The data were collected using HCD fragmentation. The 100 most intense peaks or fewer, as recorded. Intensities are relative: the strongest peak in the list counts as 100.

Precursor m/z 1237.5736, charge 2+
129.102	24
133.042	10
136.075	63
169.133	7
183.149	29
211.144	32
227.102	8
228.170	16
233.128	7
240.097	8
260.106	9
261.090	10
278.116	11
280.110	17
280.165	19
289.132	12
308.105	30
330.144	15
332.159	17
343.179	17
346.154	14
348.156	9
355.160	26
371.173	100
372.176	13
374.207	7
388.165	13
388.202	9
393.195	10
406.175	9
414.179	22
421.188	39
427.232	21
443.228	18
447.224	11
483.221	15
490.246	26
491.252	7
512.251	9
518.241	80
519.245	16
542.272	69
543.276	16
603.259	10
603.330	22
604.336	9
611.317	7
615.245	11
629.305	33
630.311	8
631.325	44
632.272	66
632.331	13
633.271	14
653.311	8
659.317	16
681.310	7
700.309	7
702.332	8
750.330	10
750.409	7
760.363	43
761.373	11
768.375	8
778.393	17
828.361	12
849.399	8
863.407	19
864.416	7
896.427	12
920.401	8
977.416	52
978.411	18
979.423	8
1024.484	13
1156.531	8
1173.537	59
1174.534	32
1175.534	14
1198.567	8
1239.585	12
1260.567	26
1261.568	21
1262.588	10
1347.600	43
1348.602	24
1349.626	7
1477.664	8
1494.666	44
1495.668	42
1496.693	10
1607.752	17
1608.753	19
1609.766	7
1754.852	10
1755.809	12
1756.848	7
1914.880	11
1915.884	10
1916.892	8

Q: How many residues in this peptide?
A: 21 amino acid residues.

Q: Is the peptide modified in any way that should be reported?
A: Yes. To be listed: carbamidomethylation on C6 and carbamidomethylation on C15.

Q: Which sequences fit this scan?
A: VSYPLC[Carbamidomethyl]FIFSSPVGC[Carbamidomethyl]KPEQQM (strong, 90%)

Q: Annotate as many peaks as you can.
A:
y2+: 278.116
y3+: 406.175
y5+: 632.272
y6+: 760.363
y7+: 920.401
y8+: 977.416
y10+: 1173.537
y11+: 1260.567
y12+: 1347.600
y13+: 1494.666
y14+: 1607.752
b4+: 447.224
y2-H2O+: 260.106
y2-NH3+: 261.090
y3-H2O+: 388.165
y5-NH3+: 615.245
b3-H2O+: 332.159
b6-H2O+: 702.332
b7-H2O+: 849.399
internal SYP-H2O: 330.144
internal GC[Carbamidomethyl]K: 346.154
internal SYP: 348.156
internal PEQ: 355.160
internal PLC[Carbamidomethyl]: 371.173
internal YPL: 374.207
internal PVGC[Carbamidomethyl]: 414.179
internal LC[Carbamidomethyl]F: 421.188
internal PEQQ: 483.221
internal PLC[Carbamidomethyl]F: 518.241
internal PVGC[Carbamidomethyl]K: 542.272
internal PLC[Carbamidomethyl]FI: 631.325
internal PLC[Carbamidomethyl]FIF: 778.393
imm(C(cam)): 133.042
imm(Y): 136.075
internal PLC[Carbamidomethyl] isotope: 372.176
internal PLC[Carbamidomethyl]F isotope: 519.245
internal PVGC[Carbamidomethyl]K isotope: 543.276
internal PLC[Carbamidomethyl]FI isotope: 632.331
y5+ isotope: 633.271
y6+ isotope: 761.373
y8+ isotope: 978.411
y8+ 2nd isotope: 979.423
y10+ isotope: 1174.534
y10+ 2nd isotope: 1175.534
y11+ isotope: 1261.568
y12+ isotope: 1348.602
y13+ isotope: 1495.668
y14+ isotope: 1608.753
y14+ 2nd isotope: 1609.766